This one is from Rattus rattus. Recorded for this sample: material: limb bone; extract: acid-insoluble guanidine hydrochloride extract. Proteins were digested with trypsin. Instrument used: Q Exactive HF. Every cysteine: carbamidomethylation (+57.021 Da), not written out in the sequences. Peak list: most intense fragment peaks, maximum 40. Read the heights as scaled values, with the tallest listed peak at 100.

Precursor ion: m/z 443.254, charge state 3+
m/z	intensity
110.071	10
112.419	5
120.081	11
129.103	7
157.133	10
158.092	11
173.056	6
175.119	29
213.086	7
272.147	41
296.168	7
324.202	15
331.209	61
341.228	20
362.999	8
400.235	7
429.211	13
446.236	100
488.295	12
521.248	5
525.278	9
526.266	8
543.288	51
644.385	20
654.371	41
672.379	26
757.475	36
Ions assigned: imm. F (120.081), a2 (157.133), y1-NH3 (158.092), int(DG) (173.056), y1 (175.119), int(PD) (213.086), y5++ (272.147), b3-NH3 (324.202), y3 (331.209), b3 (341.228), y4-NH3 (429.211), y4 (446.236), b4 (488.295), y5-H2O (525.278), y5-NH3 (526.266), y5 (543.288), a6 (644.385), b6-H2O (654.371), b6 (672.379)
Top candidate: ALRFPSLPDGVR
Estimated confidence: very high
Could also be: n/a
Modifications: none
Cleavages seen: 7 of 11
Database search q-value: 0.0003
Source protein: Collagen type XI alpha 2 chain (Col11a2, A0ABK0M6S3)
Observed mass: 1326.740 Da
Residues whose order the peaks leave open: A1-R3, P5-S6, G10-V11